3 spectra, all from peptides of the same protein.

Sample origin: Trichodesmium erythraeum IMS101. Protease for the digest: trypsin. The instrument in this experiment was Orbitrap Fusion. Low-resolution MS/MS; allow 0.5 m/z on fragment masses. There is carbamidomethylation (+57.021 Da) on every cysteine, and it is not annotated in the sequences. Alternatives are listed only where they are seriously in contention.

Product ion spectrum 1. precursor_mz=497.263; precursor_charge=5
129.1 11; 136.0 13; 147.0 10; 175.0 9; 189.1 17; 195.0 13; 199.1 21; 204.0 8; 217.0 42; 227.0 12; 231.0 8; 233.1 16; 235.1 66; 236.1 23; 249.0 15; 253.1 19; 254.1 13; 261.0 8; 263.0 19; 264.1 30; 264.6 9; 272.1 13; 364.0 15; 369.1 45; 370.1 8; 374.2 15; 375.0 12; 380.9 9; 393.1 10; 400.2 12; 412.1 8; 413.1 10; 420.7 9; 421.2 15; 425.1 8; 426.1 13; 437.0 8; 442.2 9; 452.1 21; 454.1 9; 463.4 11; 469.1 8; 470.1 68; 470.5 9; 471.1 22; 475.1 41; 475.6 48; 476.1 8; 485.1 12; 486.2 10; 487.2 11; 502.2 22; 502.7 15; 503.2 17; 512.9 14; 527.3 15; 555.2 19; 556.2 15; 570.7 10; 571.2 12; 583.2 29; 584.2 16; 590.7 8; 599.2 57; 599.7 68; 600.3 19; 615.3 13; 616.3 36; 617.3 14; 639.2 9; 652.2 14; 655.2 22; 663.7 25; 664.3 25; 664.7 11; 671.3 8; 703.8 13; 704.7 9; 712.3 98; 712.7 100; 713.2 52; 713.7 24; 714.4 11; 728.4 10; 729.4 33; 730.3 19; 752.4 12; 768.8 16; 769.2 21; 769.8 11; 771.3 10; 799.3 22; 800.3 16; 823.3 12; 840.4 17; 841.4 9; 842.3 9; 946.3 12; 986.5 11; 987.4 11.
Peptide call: RPDTISEFLPEGHYALEVRPR (99%)
Assignments:
* 175.0 = y1
* 272.1 = y2
* 527.3 = y4
* 264.1 = y4++
* 840.4 = y7
* 599.7 = y10++
* 712.7 = y12++
* 475.1 = y12+++
* 768.8 = y13++
* 842.3 = y14++
* 369.1 = b3
* 470.1 = b4
* 583.2 = b5
* 799.3 = b7
* 946.3 = b8
* 639.2 = y5-NH3
* 986.5 = y8-NH3
* 437.0 = y11-H2O+++
* 452.1 = b4-H2O
* 652.2 = b6-H2O
* 400.2 = b7++ or y10+++
* 136.0 = Imm-Y
* 370.1 = b3 isotope
* 841.4 = y7 isotope

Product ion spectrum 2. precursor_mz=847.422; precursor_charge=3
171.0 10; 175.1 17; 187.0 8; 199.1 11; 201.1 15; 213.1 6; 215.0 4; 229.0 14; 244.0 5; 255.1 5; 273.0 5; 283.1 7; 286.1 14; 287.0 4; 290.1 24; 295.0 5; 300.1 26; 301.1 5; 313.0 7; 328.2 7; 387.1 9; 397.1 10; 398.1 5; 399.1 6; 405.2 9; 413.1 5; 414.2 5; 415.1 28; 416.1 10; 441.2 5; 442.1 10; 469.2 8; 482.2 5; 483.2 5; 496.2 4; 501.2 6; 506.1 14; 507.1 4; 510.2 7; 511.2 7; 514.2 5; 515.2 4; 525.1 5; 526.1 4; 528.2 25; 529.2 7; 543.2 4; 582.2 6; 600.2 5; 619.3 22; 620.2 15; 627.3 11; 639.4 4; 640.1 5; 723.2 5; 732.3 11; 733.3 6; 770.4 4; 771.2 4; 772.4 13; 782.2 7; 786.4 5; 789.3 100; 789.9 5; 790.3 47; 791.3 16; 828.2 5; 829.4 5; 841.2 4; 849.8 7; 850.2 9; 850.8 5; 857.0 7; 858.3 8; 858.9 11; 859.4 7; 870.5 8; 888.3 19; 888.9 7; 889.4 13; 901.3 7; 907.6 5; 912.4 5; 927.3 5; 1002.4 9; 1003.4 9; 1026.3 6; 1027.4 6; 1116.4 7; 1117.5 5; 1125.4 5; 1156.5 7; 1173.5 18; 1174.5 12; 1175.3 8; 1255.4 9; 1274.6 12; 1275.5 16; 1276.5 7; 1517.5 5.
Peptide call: DLGELVPTPTNETGNNVGLLTDDR (99%)
Assignments:
* 175.1 = y1
* 290.1 = y2
* 405.2 = y3
* 506.1 = y4
* 619.3 = y5
* 732.3 = y6
* 789.3 = y7
* 888.3 = y8
* 1002.4 = y9
* 1173.5 = y11
* 1274.6 = y12
* 858.9 = y16++
* 229.0 = b2
* 286.1 = b3
* 415.1 = b4
* 528.2 = b5
* 627.3 = b6
* 273.0 = y2-NH3
* 397.1 = b4-H2O
* 510.2 = b5-H2O
* 201.1 = a2
* 387.1 = y3-H2O or a4
* 416.1 = b4 isotope
* 507.1 = y4 isotope
* 529.2 = b5 isotope
* 733.3 = y6 isotope
* 1174.5 = y11 isotope

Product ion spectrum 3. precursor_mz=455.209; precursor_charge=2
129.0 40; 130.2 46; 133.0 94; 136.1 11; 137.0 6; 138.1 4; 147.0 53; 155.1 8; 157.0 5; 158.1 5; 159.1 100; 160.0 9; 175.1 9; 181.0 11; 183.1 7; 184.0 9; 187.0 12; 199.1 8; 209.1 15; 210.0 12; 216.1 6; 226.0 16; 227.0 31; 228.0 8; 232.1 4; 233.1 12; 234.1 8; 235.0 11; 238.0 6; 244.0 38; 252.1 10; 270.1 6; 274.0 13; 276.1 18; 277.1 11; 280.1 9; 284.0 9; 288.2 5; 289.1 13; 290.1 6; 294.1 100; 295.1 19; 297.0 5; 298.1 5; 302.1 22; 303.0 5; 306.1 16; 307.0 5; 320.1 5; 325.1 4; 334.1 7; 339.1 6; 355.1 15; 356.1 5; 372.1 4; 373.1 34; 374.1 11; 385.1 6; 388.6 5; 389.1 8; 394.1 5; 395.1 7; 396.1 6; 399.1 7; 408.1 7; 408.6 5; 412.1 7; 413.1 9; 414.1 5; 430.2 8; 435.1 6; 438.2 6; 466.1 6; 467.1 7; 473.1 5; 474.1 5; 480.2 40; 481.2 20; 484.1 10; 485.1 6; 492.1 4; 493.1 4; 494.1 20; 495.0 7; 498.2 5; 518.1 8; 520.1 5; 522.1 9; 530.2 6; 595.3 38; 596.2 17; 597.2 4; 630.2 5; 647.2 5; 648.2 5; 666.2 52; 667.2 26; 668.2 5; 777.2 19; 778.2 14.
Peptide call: DQADWFK (99%)
Assignments:
* 147.0 = y1
* 294.1 = y2
* 480.2 = y3
* 595.3 = y4
* 666.2 = y5
* 244.0 = b2
* 430.2 = b4
* 129.0 = y1-H2O
* 276.1 = y2-H2O
* 226.0 = b2-H2O
* 227.0 = b2-NH3
* 297.0 = b3-H2O
* 412.1 = b4-H2O
* 413.1 = b4-NH3
* 216.1 = a2
* 159.1 = Imm-W
* 596.2 = y4 isotope
* 667.2 = y5 isotope

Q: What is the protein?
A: Peptidase-like (Tery_1892, Q114C6).

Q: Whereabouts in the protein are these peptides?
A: RPDTISEFLPEGHYALEVRPR (326-346), DLGELVPTPTNETGNNVGLLTDDR (374-397), DQADWFK (400-406).

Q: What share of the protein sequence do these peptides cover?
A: They cover 52 of 863 residues (6%).